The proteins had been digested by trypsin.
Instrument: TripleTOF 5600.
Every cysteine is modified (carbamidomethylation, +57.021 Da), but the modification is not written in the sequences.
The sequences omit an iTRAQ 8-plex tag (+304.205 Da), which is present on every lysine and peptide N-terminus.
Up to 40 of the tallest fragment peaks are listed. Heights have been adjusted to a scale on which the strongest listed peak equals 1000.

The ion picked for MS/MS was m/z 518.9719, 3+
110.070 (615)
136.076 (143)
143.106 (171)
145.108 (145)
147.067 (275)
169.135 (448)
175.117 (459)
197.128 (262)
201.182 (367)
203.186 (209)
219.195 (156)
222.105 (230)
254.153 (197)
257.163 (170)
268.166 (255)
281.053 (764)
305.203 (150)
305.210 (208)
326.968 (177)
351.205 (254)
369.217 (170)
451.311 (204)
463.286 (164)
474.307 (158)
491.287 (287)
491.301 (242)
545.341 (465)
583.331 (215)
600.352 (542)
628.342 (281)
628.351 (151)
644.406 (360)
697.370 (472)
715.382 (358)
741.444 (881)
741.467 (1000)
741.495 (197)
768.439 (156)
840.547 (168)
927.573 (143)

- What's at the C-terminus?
  It is arginine (R).

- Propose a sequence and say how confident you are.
  WHSVPVATVVR
Assignment confidence: confident, 99%
Alternatives: none found

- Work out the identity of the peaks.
  110.070 -> imm(H), 169.135 -> internal VP-CO, 175.117 -> y(1), 197.128 -> internal VP, 257.163 -> y(2)-NH3, 268.166 -> internal PVA, 305.210 -> cleaved tag, 474.307 -> y(4), 491.287 -> b(1), 545.341 -> y(5), 600.352 -> a(2), 628.351 -> b(2), 644.406 -> y(6), 697.370 -> b(3)-H2O, 715.382 -> b(3), 741.467 -> y(7), 840.547 -> y(8), 927.573 -> y(9)